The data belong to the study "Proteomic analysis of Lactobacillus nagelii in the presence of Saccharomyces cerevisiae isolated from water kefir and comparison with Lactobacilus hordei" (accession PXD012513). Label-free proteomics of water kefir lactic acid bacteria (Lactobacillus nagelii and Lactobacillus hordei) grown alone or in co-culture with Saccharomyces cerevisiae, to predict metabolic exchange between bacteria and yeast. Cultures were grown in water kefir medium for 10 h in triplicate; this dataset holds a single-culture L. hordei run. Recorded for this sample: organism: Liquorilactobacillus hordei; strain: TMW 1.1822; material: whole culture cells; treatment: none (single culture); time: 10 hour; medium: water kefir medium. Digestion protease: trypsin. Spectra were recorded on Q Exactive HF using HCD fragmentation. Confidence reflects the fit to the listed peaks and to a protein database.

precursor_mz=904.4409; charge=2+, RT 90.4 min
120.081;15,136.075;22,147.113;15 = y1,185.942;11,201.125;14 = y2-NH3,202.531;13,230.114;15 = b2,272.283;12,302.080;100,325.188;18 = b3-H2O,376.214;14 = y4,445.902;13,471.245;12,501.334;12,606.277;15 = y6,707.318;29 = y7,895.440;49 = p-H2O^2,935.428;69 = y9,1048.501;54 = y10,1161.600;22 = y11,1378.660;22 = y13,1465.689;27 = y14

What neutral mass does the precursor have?
1806.867 Da, the result of (m/z minus 1.00728) times 2.

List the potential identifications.
QTLSGC(+57.02)LIDLTDDGTAK (firm)

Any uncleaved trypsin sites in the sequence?
It has none.